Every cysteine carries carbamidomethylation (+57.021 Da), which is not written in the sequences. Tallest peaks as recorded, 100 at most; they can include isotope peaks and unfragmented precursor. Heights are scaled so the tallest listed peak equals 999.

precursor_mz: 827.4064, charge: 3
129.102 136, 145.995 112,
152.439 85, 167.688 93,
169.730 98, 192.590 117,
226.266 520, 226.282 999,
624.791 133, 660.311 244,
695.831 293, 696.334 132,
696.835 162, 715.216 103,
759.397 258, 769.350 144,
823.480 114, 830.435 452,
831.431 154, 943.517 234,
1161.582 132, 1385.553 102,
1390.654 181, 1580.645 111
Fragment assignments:
759.397 → y7
830.435 → y8 +A
943.517 → y9 +L
1161.582 → y11 +AM(ox)
624.791 → b11++
660.311 → b12++ +A
1390.654 → b13 +A
695.831 → b13++
769.350 → b14++ +M(ox)
129.102 → y1-H2O
696.334 → b13++ 13C
696.835 → b13++ 13C2
Peptide call: VKADRDESSPYAAM(ox)LAAQDVAQK [0.90]
Mods: oxidation on M14
Formula: C104H170N30O38S
Theoretical neutral mass: 2479.2013 Da
Bond coverage: 6 of 22
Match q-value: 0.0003
Protein: Small ribosomal subunit protein uS11 (RPS14, P46295)
Species: Chlamydomonas reinhardtii
Neutral mass: 2479.197 Da
Stretches of unproven order: V1-Y11, A17-K23

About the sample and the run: The study's record names Synechocystis sp. PCC 6803 and Chlamydomonas reinhardtii. The sample: extract: co-immunoprecipitation eluate, in-gel trypsin digest. Digestion of the proteins employed trypsin. Method used for fragmentation: HCD.